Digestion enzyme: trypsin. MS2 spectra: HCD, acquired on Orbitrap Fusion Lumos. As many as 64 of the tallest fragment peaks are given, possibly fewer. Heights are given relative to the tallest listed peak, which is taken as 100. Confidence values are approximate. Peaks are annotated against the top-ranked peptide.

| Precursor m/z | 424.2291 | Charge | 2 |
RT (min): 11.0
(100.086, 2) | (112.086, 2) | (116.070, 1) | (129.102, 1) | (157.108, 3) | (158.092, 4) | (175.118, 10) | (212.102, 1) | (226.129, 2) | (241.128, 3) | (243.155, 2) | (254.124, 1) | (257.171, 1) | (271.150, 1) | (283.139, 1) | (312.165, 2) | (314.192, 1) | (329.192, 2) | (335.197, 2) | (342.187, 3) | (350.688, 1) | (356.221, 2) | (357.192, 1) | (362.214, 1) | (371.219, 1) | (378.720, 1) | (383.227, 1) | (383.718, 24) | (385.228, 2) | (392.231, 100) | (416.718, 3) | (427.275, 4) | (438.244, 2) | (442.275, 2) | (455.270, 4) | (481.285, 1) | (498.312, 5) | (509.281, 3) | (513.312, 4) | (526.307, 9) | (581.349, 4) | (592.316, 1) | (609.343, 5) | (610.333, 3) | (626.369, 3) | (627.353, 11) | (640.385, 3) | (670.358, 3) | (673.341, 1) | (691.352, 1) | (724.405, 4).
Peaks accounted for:
175.12  y1 +R
691.35  y6
271.15  b2 +RN
342.19  b3 +A
455.27  b4 +L
526.31  b5 +A
673.34  b6 +M(ox)
157.11  y1-18
158.09  y1-17
329.19  y3-64
442.28  y4-64
513.31  y5-64
627.35  y6-64
254.12  b2-17
438.24  b4-17
509.28  b5-17
609.34  b6-64
243.16  a2
314.19  a3
427.28  a4
498.31  a5
392.23  p-64^2+
112.09  imm(R-17)
Suggested sequence: RNALAM(ox)R
Conf.: 0.99
Other possibilities: none
Mods: oxidation on M6
Formula: C33H62N14O10S
Monoisotopic mass: 846.4494 Da
Error: -6.8 ppm
Cleavages seen: 6 of 6
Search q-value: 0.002
Measured neutral mass: 846.444 Da
Stretches of unproven order: none